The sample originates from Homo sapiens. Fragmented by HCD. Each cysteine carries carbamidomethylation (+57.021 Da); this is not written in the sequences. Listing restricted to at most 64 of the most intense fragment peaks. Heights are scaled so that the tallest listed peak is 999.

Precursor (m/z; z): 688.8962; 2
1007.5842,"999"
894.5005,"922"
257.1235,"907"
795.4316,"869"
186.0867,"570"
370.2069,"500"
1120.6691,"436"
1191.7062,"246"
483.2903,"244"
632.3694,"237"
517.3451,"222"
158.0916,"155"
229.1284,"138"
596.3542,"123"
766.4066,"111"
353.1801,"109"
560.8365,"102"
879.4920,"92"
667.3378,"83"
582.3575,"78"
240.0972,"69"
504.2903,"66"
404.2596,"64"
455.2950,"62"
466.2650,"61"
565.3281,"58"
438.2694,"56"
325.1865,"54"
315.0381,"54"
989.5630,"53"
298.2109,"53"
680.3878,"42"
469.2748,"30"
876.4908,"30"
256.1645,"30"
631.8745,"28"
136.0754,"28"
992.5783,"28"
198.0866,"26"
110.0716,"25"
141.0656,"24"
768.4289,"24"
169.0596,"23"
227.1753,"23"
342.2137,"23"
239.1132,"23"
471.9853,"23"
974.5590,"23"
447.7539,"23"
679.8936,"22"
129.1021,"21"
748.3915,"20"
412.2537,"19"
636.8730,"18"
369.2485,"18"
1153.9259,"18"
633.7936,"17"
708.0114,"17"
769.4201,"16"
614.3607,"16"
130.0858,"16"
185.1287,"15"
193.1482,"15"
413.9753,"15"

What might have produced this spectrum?
NAALLVYDITRK
Probability correct: 99%

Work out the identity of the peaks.
mz,ion
129.1021,y1-H2O
130.0858,y1-NH3
136.0754,imm. Y
158.0916,a2
169.0596,b2-NH3
185.1287,int AL
186.0867,b2
227.1753,int LL
229.1284,a3
239.1132,b3-H2O
240.0972,b3-NH3
256.1645,int AAL
257.1235,b3
298.2109,int ALL
342.2137,a4
353.1801,b4-NH3
369.2485,int AALL
370.2069,b4
404.2596,y3
447.7539,y7^2
455.2950,a5
466.2650,b5-NH3
483.2903,b5
504.2903,y8^2
517.3451,y4
560.8365,y9^2
565.3281,b6-NH3
582.3575,b6
596.3542,y10^2
614.3607,y5-H2O
631.8745,y11^2
632.3694,y5
679.8936,precursor-H2O^2
680.3878,precursor-NH3^2
795.4316,y6
876.4908,y7-H2O
894.5005,y7
1007.5842,y8
1120.6691,y9
1191.7062,y10

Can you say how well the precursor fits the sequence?
Computed m/z 688.8985, giving -3.3 ppm error.

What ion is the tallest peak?
For m/z 1007.5842, the assignment is y8: the last 8 residues (LVYDITRK), charge 1+.

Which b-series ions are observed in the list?
b2, b3, b4, b5 and b6.